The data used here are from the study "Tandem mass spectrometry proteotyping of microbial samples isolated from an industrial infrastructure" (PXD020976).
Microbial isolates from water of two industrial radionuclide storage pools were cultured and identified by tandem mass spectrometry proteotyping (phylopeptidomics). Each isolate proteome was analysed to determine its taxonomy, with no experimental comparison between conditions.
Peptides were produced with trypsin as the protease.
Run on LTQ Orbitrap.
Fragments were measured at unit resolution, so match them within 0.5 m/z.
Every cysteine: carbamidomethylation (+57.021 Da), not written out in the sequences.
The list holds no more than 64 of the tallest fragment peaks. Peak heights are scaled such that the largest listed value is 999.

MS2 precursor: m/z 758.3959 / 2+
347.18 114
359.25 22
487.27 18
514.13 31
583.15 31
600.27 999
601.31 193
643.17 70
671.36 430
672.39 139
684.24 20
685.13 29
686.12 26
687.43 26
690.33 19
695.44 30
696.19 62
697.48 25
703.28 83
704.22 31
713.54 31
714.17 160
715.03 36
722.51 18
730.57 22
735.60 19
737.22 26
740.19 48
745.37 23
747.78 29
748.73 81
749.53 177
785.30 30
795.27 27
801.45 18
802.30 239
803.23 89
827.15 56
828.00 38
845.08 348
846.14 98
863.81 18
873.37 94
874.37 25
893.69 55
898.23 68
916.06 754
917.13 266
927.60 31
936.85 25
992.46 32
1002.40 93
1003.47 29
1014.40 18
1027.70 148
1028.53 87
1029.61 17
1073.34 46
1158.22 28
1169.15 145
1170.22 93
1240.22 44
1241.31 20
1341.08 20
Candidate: ITDLAEAMAPGVATR (0.99)
Calculated mass: 1514.7763 Da | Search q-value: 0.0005 | Protein match: UDP-N-acetylglucosamine 4,6-dehydratase (Inverting) (pseB, A0A2P4RI75) | Location: 233-247
Marked peaks:
347.18 114 y3
359.25 22 unknown
487.27 18 unknown
514.13 31 b5
583.15 31 y6-NH3
600.27 999 y6
601.31 193 y6 13C
643.17 70 b6
671.36 430 y7
672.39 139 y7 13C
684.24 20 unknown
685.13 29 unknown
686.12 26 unknown
687.43 26 unknown
690.33 19 unknown
695.44 30 unknown
696.19 62 b7-H2O
697.48 25 unknown
703.28 83 unknown
704.22 31 unknown
713.54 31 unknown
714.17 160 b7
715.03 36 b7 13C
722.51 18 unknown
730.57 22 unknown
735.60 19 unknown
737.22 26 unknown
740.19 48 unknown
745.37 23 unknown
747.78 29 unknown
748.73 81 unknown
749.53 177 precursor-H2O²⁺
785.30 30 y8-NH3
795.27 27 unknown
801.45 18 unknown
802.30 239 y8
803.23 89 y8 13C
827.15 56 b8-H2O
828.00 38 b8-H2O 13C
845.08 348 b8
846.14 98 b8 13C
863.81 18 unknown
873.37 94 y9
874.37 25 y9 13C
893.69 55 unknown
898.23 68 b9-H2O
916.06 754 b9
917.13 266 b9 13C
927.60 31 unknown
936.85 25 unknown
992.46 32 unknown
1002.40 93 y10
1003.47 29 y10 13C
1014.40 18 unknown
1027.70 148 unknown
1028.53 87 unknown
1029.61 17 unknown
1073.34 46 y11
1158.22 28 unknown
1169.15 145 unknown
1170.22 93 unknown
1240.22 44 unknown
1241.31 20 unknown
1341.08 20 unknown